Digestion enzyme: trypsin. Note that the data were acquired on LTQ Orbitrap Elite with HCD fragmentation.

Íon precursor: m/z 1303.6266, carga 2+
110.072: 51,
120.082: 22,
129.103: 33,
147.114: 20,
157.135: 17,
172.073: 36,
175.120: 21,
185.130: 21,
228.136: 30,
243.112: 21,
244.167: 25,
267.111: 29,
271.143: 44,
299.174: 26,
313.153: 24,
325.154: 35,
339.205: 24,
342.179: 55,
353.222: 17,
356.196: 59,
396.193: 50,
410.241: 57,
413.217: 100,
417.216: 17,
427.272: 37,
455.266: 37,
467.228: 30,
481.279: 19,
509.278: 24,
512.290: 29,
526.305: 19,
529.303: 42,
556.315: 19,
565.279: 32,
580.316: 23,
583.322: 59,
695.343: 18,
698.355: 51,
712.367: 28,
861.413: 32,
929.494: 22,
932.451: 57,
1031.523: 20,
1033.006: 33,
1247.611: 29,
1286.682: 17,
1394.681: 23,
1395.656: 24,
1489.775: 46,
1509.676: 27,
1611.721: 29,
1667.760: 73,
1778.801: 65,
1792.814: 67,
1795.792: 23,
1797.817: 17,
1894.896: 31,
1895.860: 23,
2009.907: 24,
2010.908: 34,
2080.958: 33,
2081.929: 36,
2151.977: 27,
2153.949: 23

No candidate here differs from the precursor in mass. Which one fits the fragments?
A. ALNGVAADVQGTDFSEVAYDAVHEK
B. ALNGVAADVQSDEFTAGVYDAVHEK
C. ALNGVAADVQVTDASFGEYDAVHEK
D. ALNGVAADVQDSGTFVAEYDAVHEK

Option A.

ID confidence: almost certain
Peak annotations:
  110.072 imm. H
  120.082 imm. F
  129.103 y_1-H2O
  147.114 y_1
  157.135 a_2
  172.073 NG internal
  185.130 b_2
  228.136 LN internal
  267.111 HE internal
  271.143 NGV internal
  299.174 b_3
  342.179 NGVA internal
  356.196 b_4
  396.193 y_3-NH3
  413.217 y_3
  455.266 b_5
  509.278 b_6-NH3
  512.290 y_4
  526.305 b_6
  580.316 b_7-NH3
  583.322 y_5
  695.343 b_8-NH3
  698.355 y_6
  712.367 b_8
  861.413 y_7
  932.451 y_8
  1031.523 y_9
  1247.611 y_11
  1394.681 y_12
  1509.676 y_13
  1667.760 y_15
  1778.801 y_16-NH3
  1894.896 y_17
  2009.907 y_18
  2010.908 y_18 13C
  2080.958 y_19
  2151.977 y_20